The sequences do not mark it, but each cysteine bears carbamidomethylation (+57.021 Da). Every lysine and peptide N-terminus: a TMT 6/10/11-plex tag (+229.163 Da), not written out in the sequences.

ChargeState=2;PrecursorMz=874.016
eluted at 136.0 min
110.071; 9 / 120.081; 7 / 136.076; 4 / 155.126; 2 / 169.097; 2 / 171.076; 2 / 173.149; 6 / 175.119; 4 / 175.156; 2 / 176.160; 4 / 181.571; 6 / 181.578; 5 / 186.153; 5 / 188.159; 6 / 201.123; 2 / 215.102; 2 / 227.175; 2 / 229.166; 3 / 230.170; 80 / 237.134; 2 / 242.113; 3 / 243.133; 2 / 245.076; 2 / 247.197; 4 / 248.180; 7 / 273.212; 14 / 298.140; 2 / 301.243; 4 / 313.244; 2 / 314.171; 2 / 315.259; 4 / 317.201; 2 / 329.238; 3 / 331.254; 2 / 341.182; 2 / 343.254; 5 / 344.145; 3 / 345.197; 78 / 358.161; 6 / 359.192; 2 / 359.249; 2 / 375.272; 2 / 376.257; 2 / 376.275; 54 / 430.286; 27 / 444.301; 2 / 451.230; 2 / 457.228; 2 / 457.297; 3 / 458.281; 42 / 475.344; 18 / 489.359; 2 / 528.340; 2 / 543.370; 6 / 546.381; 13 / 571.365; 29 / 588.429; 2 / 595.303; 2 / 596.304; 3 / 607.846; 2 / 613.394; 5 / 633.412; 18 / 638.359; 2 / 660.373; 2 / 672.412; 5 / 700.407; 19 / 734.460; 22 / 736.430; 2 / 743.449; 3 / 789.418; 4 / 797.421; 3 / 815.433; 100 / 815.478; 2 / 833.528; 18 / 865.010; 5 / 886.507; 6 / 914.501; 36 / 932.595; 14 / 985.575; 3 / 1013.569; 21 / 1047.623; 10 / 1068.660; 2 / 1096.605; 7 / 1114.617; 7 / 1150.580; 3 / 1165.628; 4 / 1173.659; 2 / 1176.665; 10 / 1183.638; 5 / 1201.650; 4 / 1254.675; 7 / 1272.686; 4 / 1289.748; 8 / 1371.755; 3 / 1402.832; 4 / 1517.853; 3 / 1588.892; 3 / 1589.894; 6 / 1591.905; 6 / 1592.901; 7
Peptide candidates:
  DILEDVVTSAVK [99%]
Elemental formula: C72[13C]8H137N15[15N]2O25 | Calculated mass: 1746.0181 Da | Share of listed intensity explained: 78% | Cleavages seen: 11 of 11 | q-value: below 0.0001 | Organism: Mus musculus
Matched peaks: internal VT (201.12); internal DV (215.10); internal IL (227.18); cleaved tag (230.17); internal LE (243.13); internal ED (245.08); internal DVV (314.17); a1 (317.20); internal EDV (344.15); b1 (345.20); internal LED (358.16); internal VTSA (359.19); y1-NH3 (359.25); y1 (376.28); a2 (430.29); internal LEDV (457.23); b2 (458.28); y2 (475.34); a3 (543.37); y3 (546.38); b3 (571.37); y4 (633.41); a4 (672.41); b4 (700.41); y5 (734.46); b5-H2O (797.42); b5 (815.43); y6 (833.53); parent-H2O++ (865.01); a6 (886.51); b6 (914.50); y7 (932.60); a7 (985.58); b7 (1013.57); y8 (1047.62); b8-H2O (1096.61); b8 (1114.62); a9 (1173.66); y9 (1176.67); b9-H2O (1183.64); b9 (1201.65); b10-H2O (1254.68); b10 (1272.69); y10 (1289.75); b11 (1371.76); y11 (1402.83)
Probable second peptide in the scan: LTSEEVFDMDGIPRVDVLK (3+, m/z 874.48): b2 (444.30); y2 (489.36); y3 (588.43); b4 (660.37); b5 (789.42); b8 (1150.58)

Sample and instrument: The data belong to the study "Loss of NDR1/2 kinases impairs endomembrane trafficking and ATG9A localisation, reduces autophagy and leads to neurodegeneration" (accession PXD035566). The sample derives from Mus musculus. Sample details: strain: C57BL/6J background; material: hippocampus; time: postnatal day 20; extract: total proteome (phospho-enrichment flow-through), high-pH reversed-phase fraction; tmt mix: 5 control and 5 Ndr1/2 double knockout hippocampi; fraction: high-pH fraction 4. The digesting enzyme was trypsin. MS instrument: Orbitrap Eclipse | fragmentation: HCD.